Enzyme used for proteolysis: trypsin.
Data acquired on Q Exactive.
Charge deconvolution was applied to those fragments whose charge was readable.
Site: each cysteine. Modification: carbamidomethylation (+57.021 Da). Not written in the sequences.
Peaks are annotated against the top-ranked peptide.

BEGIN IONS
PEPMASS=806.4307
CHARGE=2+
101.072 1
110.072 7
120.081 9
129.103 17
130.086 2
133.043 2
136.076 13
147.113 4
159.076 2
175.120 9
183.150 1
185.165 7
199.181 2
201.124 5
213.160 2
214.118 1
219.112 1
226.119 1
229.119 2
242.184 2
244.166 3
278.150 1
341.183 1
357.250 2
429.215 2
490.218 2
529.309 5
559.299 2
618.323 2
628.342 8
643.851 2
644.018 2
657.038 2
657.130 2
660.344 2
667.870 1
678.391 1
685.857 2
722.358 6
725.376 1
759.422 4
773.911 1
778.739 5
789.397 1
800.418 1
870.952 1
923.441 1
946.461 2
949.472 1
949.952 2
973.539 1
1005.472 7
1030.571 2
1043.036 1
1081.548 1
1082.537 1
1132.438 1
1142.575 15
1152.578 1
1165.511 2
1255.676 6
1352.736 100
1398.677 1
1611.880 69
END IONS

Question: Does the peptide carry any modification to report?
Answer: The answer is no.

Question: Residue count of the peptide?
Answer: Its length is 16 residues.

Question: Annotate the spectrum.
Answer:
1352.736 → y13
175.120 → y1
628.342 → y12^2+
722.358 → b8-H2O
1255.676 → y12
529.309 → y5
759.422 → y7
1030.571 → y10
159.076 → b2
660.344 → y6
101.072 → imm(Q)
973.539 → y9
667.870 → y13-H2O^2+

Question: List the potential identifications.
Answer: SATPPQGTIVMPGTVR
Confidence: 0.99